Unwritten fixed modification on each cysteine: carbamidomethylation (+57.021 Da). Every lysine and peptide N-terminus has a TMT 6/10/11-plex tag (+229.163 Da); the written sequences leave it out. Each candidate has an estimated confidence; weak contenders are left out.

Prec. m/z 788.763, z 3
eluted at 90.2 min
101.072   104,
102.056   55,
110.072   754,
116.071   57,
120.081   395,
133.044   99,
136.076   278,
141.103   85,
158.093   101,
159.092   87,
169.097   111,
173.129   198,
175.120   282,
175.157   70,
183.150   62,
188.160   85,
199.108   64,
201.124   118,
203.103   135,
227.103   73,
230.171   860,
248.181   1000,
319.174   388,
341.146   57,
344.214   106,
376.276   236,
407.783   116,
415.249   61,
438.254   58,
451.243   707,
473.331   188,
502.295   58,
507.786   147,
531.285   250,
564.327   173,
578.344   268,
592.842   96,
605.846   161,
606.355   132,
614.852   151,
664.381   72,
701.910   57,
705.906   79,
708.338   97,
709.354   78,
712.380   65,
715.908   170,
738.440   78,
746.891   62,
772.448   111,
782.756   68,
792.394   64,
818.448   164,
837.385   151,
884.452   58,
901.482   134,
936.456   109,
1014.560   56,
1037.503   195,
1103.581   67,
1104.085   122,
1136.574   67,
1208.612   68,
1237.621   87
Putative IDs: {"MRPATDILTVTVENSQGFR": 0.90}
PTMs: only the fixed ones; Monoisotopic mass: 2363.2470 Da; Matched intensity: 40%; Bonds covered: 9 of 18; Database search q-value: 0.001; Residues the ladder does not order: M1-D6, N14-F18
Labelled peaks: Q immonium 101.072; E immonium 102.056; F immonium 120.081; y1-NH3 158.093; y1 175.120; tag ion 230.171; b6++ 451.243; b7++ 507.786; b8++ 564.327; b9-H2O++ 605.846; b9++ 614.852; b10++ 664.381; b11-H2O++ 705.906; y6 708.338; precursor-H2O+++ 782.756; y7 837.385; b6-NH3 884.452; b6 901.482; y8 936.456; b7 1014.560; y9 1037.503; y10 1136.574; y11 1237.621

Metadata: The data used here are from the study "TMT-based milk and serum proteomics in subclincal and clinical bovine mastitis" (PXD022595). The analysed material came from Bos taurus. Recorded for this sample: material: serum. Digested with trypsin. The mass spectrometer was Q Exactive.